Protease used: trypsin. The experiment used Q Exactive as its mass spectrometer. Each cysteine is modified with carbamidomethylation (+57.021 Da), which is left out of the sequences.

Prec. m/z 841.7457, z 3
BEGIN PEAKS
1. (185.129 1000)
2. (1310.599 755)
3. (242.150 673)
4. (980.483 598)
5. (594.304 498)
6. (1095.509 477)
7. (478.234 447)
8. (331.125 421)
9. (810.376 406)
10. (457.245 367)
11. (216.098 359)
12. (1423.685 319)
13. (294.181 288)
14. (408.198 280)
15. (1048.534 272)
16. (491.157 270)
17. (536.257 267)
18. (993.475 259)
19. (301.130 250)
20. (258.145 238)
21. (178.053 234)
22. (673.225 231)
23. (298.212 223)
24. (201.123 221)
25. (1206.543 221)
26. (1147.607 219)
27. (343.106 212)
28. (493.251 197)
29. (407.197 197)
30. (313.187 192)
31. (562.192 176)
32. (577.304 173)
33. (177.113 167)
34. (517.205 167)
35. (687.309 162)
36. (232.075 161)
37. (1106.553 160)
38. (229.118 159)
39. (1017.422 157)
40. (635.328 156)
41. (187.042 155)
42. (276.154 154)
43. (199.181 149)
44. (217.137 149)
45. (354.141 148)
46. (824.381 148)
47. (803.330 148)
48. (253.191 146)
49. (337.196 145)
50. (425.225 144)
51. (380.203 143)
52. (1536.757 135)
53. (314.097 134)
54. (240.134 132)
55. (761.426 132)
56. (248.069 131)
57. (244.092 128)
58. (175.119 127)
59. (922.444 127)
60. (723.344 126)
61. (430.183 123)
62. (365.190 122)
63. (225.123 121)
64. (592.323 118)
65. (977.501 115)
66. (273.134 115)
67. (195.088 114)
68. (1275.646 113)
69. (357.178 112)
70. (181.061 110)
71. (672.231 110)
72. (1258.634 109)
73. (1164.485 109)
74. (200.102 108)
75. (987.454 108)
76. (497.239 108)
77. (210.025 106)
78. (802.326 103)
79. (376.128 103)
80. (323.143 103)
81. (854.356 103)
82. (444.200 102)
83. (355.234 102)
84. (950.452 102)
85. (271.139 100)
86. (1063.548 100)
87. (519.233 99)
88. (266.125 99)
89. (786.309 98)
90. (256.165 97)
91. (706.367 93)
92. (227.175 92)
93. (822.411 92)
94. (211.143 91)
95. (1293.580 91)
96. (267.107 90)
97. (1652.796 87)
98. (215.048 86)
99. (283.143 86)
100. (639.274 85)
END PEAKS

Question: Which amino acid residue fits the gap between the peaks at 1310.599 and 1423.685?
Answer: Between the peaks lies a gap of 113.086, matching leucine or isoleucine (L/I), for which the residue mass is 113.084.

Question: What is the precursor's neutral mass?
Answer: A neutral mass of 2522.215 Da follows from (m/z − 1.00728) × 3.

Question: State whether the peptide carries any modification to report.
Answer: No, nothing to report.

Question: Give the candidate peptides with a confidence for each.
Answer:
1) ALLQACSQDLLSQDGLSEHYFK - 99%

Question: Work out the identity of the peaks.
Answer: 185.129 [b(2)], 1310.599 [y(11)], 980.483 [y(8)], 594.304 [y(4)], 1095.509 [y(9)], 331.125 [int(SQD)], 810.376 [y(6)], 457.245 [y(3)], 1423.685 [y(12)], 294.181 [y(2)], 491.157 [int(CSQD)], 258.145 [int(GLS)], 298.212 [b(3)], 1206.543 [y(10)-17], 313.187 [int(LQA)], 517.205 [int(SEHY)], 354.141 [int(SEH)], 1536.757 [y(13)], 240.134 [int(GLS-18)], 723.344 [y(5)], 357.178 [int(QDL)], 987.454 [b(9)], 376.128 [int(CSQ)], 355.234 [int(LLQ)], 1293.580 [y(11)-17]

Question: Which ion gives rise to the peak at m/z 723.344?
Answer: The peak at m/z 723.344 comes from y(5), that is, the last 5 residues (EHYFK), charge 1+.

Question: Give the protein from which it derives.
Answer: Cytoplasmic polyadenylation element-binding protein 1-A (cpeb1-a, Q91572), residues 376 to 397 (other genes whose proteins hold it: 2).

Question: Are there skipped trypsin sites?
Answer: None.

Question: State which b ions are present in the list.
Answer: b2, b3 and b9.